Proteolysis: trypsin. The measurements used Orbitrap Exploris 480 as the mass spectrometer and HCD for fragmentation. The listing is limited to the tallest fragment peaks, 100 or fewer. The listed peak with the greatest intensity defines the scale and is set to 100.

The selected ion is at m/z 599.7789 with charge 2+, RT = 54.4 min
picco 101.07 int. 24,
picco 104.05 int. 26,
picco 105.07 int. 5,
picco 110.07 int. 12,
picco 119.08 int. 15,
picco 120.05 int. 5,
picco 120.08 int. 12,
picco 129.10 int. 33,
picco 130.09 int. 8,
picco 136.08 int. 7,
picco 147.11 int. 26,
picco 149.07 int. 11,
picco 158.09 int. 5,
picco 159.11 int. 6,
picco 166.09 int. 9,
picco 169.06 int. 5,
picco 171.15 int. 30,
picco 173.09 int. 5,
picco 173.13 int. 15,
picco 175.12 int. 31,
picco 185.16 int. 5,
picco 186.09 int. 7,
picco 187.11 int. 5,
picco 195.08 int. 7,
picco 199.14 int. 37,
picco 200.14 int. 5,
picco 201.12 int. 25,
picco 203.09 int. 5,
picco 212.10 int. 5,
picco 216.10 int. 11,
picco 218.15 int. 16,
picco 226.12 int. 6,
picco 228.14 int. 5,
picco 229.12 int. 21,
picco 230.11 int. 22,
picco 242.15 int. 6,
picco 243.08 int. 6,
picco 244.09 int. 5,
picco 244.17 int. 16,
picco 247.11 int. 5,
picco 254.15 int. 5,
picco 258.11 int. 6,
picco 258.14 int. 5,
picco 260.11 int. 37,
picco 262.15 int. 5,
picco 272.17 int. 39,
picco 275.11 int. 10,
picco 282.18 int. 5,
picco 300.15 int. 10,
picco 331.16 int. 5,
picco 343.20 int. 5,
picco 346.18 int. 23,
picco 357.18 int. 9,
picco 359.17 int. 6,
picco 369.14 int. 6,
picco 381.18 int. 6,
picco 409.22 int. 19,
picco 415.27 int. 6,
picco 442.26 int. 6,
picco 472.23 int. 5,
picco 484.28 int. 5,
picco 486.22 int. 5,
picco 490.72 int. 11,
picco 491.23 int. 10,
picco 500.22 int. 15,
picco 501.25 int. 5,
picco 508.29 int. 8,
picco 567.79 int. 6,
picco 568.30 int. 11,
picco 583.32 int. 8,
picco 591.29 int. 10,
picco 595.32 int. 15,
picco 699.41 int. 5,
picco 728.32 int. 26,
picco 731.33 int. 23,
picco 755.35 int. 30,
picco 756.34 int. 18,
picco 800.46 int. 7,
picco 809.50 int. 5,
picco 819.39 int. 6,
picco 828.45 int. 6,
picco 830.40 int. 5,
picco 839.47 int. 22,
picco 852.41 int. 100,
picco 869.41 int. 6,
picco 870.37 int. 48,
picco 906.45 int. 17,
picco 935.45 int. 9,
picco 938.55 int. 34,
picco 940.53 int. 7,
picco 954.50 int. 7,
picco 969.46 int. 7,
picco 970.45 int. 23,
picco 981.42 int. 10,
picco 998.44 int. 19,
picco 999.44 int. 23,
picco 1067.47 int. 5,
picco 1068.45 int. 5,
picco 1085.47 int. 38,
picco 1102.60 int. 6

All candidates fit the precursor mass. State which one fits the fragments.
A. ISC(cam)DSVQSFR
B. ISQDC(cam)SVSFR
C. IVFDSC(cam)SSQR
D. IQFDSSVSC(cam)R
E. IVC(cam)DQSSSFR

B
b and y ions with a match: 5 for A, 9 for B, 2 for C, 3 for D and 3 for E.

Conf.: firm
Peaks accounted for: {"870.37": "y7", "1085.47": "y9", "175.12": "y1", "755.35": "y6", "201.12": "b2", "101.07": "Q immonium", "999.44": "y8 M+1", "409.22": "y3", "998.44": "y8", "595.32": "y5", "173.13": "a2", "120.08": "F immonium", "490.72": "y8-H2O++", "981.42": "y8-NH3", "508.29": "y4", "158.09": "y1-NH3", "1068.45": "y9-NH3"}